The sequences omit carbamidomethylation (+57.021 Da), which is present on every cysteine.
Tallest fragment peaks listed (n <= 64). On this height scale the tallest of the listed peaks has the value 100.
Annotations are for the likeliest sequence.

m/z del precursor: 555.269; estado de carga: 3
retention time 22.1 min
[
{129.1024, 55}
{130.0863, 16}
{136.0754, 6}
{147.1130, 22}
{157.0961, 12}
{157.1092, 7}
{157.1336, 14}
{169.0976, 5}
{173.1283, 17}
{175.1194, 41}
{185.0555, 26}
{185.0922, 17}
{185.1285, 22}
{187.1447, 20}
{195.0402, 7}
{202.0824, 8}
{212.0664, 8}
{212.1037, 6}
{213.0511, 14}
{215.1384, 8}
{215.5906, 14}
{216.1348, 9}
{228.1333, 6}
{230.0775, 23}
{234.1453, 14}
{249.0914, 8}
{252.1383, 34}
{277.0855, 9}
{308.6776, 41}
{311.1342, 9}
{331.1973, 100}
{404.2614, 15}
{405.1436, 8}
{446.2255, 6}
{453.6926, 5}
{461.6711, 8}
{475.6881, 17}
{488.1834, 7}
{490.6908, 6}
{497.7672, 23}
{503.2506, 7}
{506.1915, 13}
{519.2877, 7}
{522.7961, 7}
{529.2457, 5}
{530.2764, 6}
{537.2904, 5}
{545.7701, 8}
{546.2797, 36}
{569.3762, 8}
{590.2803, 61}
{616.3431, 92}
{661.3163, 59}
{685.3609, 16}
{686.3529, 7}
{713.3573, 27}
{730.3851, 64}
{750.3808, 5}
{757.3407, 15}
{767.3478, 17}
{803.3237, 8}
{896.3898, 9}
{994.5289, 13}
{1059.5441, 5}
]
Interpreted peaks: 129.1024: y1-H2O, 130.0863: y1-NH3, 147.1130: y1, 249.0914: a2, 277.0855: b2, 308.6776: y5²⁺, 404.2614: y3, 405.1436: b3, 488.1834: b4-H2O, 506.1915: b4, 519.2877: y4, 530.2764: y9²⁺, 616.3431: y5, 685.3609: y12-H2O²⁺, 713.3573: y6-NH3, 730.3851: y6, 757.3407: b7-CH4SO, 803.3237: b7-H2O, 1059.5441: y9
Proposed sequence: M[Oxidation]EQTVDTLNPDRTK
Match probability: 0.99
Elemental formula: C67H114N20O27S | Calculated monoisotopic mass: 1662.7883 Da | Bond coverage: 9 of 13 | Protein: Polyribonucleotide nucleotidyltransferase (pnp, Q0RDT1) | Location: 385-398 | Precursor neutral mass: 1662.785 Da

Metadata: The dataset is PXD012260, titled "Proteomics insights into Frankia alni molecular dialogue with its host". The sample under study is from Frankia alni ACN14a. The sample: strain: ACN14a. Peptides were produced with trypsin as the protease. The instrument in this experiment was Q Exactive.